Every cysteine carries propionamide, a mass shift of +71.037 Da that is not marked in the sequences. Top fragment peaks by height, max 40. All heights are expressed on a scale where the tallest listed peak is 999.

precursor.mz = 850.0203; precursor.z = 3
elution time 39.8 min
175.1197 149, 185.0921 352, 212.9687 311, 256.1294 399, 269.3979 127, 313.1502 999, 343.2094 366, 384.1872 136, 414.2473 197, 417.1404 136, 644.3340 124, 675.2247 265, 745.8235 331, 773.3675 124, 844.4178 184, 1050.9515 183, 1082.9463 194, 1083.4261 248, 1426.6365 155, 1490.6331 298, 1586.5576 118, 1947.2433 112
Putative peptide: [Acetyl]-AAAGAPDGM[Oxidation]EEPGM[Oxidation]DTEAETEAPAR
P(correct): 0.90
Could also be: nothing close
Modifications: acetylation on the N-terminus, oxidation on M9 and oxidation on M14 | Precursor error: +0.5 ppm | Share of listed intensity explained: 78% | Cleavages seen: 11 of 24 | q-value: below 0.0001 | From protein: Ubiquitin domain-containing protein UBFD1 (UBFD1, A0AAA9TAT3) | Neutral mass: 2547.039 Da | Stretches of unproven order: A1-A2, P6-E11, P12-E17, T20-E21, P23-A24
Peak assignments: y1 = 175.1197; y3 = 343.2094; y4 = 414.2473; y6 = 644.3340; y7 = 773.3675; y8 = 844.4178; y14 = 1490.6331; y14++ = 745.8235; y20++ = 1082.9463; b2 = 185.0921; b3 = 256.1294; b4 = 313.1502; b5 = 384.1872; y14-CH4SO = 1426.6365; internal PDGM[Oxidation]EE = 675.2247

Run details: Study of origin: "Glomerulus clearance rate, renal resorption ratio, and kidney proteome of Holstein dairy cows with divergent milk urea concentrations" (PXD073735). Organism: Bos taurus. Proteolysis was carried out with trypsin. Mass spectrometer used: Q Exactive HF.